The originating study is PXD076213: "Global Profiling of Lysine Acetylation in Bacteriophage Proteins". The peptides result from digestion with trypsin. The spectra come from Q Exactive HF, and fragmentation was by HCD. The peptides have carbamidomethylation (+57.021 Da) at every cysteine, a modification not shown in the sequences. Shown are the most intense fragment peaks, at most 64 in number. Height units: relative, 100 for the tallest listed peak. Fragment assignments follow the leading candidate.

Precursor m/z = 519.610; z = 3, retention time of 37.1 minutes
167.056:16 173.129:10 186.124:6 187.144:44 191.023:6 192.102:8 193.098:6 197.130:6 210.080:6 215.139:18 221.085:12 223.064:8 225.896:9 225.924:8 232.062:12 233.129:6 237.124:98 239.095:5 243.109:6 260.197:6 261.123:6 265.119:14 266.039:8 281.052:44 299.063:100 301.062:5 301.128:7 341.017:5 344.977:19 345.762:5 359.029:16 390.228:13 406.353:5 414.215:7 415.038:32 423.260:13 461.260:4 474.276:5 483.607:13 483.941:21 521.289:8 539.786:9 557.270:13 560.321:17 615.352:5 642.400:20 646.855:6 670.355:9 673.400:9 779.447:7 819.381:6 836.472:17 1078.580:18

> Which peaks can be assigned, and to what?
260.197  y(2) +LK
423.260  y(3) +Y
560.321  y(4) +H
673.400  y(5) +I
836.472  y(6) +Y
1078.580  y(8) +NQ
539.786  y(8)++
646.855  y(10)++ +TL
265.119  b(2) +TY
237.124  a(2)
414.215  int(YIH)

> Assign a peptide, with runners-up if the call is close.
TYTLNQYIHYLK, probability 0.99

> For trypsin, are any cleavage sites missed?
None.

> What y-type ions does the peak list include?
y2, y3, y4, y5, y6, y8 and y10.

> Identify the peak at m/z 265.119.
It is b(2) at m/z 265.119: the first 2 residues (TY), charge 1+.

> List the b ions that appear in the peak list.
b2.